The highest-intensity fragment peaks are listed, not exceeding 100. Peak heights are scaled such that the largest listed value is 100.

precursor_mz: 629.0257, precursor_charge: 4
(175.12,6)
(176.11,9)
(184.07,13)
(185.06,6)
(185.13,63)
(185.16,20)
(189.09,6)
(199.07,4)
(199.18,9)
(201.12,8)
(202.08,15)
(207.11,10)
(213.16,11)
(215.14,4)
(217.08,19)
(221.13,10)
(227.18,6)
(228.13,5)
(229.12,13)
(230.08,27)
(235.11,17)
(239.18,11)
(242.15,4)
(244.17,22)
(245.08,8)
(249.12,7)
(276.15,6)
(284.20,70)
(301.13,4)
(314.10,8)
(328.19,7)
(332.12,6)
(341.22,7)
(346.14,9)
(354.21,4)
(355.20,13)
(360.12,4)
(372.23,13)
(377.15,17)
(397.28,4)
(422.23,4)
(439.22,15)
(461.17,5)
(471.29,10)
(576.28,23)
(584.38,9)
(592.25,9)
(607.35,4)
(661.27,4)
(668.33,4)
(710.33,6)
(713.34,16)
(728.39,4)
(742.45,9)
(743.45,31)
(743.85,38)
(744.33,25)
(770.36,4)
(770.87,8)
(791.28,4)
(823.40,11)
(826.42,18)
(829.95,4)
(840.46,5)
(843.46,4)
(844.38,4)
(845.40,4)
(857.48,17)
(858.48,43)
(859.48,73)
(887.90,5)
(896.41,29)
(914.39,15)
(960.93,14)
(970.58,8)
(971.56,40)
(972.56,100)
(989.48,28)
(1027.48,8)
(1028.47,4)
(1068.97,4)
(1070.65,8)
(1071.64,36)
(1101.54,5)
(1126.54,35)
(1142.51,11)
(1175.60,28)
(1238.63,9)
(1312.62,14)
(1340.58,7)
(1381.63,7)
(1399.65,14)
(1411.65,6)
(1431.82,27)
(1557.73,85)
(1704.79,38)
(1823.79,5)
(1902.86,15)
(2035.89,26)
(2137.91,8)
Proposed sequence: NDFTDESFASSWHYLHHYEK
Confidence in the match: confident, 99%
Chemical formula: C115H149N29O36
Precursor mass error: +0.7 ppm
Cleavages seen: 17 of 19
Species: Danio rerio
Precursor neutral mass: 2512.074 Da
Fragment matches:
mz,ion
276.15,y2
439.22,y3
576.28,y4
713.34,y5
826.42,y6
989.48,y7
1126.54,y8
1312.62,y9
1399.65,y10
743.85,y11^2+
1557.73,y12
1704.79,y13
896.41,y14^2+
960.93,y15^2+
2035.89,y16
1068.97,y17^2+
1142.51,y18^2+
230.08,b2
377.15,b3
1381.63,y10-H2O
770.36,y12-H2O^2+
844.38,y13-NH3^2+
887.90,y14-NH3^2+
1902.86,y15-H2O
360.12,b3-NH3
461.17,b4-NH3
791.28,b7-H2O
202.08,a2

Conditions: The sample was obtained from Danio rerio. Experimental condition: material: regenerating mandible tissue. The digestion used trypsin. The instrument used was Q Exactive HF. Note that fragments of known charge are reported as if singly charged.